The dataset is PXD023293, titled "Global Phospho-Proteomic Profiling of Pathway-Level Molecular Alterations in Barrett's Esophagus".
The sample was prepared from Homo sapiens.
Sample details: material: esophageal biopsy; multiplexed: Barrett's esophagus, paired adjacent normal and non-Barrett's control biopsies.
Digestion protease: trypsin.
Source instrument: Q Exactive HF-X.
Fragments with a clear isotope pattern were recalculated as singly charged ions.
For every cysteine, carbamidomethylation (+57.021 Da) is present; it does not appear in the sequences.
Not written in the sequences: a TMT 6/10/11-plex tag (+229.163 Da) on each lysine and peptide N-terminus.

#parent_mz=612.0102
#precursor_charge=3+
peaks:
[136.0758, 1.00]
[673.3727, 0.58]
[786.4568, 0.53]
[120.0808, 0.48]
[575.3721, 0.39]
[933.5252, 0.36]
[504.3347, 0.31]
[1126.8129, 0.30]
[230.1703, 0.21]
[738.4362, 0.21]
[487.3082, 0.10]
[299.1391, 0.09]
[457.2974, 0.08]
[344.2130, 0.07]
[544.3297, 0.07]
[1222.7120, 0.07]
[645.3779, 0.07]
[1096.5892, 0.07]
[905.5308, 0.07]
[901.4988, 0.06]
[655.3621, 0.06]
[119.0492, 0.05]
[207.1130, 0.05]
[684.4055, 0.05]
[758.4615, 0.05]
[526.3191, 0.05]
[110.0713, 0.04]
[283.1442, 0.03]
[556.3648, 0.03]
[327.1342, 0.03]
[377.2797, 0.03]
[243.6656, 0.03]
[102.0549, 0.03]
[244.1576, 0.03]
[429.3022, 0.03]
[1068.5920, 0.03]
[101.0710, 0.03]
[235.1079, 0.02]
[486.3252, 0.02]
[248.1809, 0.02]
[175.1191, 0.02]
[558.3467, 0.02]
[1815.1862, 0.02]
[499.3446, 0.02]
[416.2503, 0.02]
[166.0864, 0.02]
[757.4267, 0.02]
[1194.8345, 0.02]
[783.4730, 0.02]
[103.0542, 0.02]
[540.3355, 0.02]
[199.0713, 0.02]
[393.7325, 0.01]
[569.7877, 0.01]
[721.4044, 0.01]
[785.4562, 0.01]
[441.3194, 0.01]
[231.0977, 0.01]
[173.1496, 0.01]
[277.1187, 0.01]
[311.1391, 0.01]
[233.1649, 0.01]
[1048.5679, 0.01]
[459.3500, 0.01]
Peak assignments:
immonium Q: 101.0710
immonium E: 102.0549
immonium F: 120.0808
immonium Y: 136.0758
int YA-CO: 207.1130
cleaved tag: 230.1703
int YA: 235.1079
y2-NH3++: 244.1576
int FY-CO: 283.1442
int YY-CO: 299.1391
int FY: 311.1391
int YY: 327.1342
b1: 344.2130
a2: 429.3022
b2: 457.2974
y2-H2O: 486.3252
y2-NH3: 487.3082
y2: 504.3347
b3-H2O: 526.3191
b3: 544.3297
y3-NH3: 558.3467
y3: 575.3721
a4: 645.3779
b4-H2O: 655.3621
b4: 673.3727
y4-NH3: 721.4044
y4: 738.4362
a5: 758.4615
b5: 786.4568
y5: 901.4988
a6: 905.5308
b6: 933.5252
y6: 1048.5679
a7: 1068.5920
b7: 1096.5892
Candidate sequences:
1) NISELFYYAQK	99%
Modified residues: only the fixed ones
Monoisotopic mass: 1833.0078 Da
Mass error: +0.5 ppm
Cleavages seen: 9 of 10